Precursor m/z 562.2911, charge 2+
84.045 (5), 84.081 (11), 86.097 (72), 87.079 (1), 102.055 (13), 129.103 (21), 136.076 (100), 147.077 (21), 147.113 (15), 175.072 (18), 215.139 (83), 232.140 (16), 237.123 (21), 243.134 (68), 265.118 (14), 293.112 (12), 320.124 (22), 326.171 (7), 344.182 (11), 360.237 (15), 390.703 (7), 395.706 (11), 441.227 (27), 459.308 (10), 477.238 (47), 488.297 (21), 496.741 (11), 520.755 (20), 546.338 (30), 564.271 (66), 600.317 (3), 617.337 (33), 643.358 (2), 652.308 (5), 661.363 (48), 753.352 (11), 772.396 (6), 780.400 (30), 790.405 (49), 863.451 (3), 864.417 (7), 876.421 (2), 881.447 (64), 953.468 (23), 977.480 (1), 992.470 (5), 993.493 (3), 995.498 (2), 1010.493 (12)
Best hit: LETYENARK
Probability correct: 99%
Modifications: none; Monoisotopic mass: 1122.5669 Da; Intensity explained: 60%; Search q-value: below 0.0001; Source protein: Pre-mRNA-processing factor 6 (Prpf6, Q91YR7); Location: 443-451; Species: Mus musculus; Order not fixed by the main ion series: N6-R8
Annotation: {"147.113": "y1", "488.297": "y4", "617.337": "y5", "780.400": "y6", "390.703": "y6 2+", "881.447": "y7", "441.227": "y7 2+", "1010.493": "y8", "243.134": "b2", "344.182": "b3", "129.103": "y1-H2O", "864.417": "y7-NH3", "496.741": "y8-H2O 2+", "326.171": "b3-H2O", "215.139": "a2", "237.123": "internal-TY-CO", "265.118": "internal-TY", "293.112": "internal-YE", "84.045": "imm. E-H2O", "84.081": "imm. K-NH3", "86.097": "imm. L/I", "102.055": "imm. E", "136.076": "imm. Y"}

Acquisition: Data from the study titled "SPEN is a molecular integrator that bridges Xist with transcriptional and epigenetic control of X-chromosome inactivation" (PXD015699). Organism(s): Mus musculus. Digestion: trypsin. Which instrument and fragmentation? Q Exactive HF-X and HCD.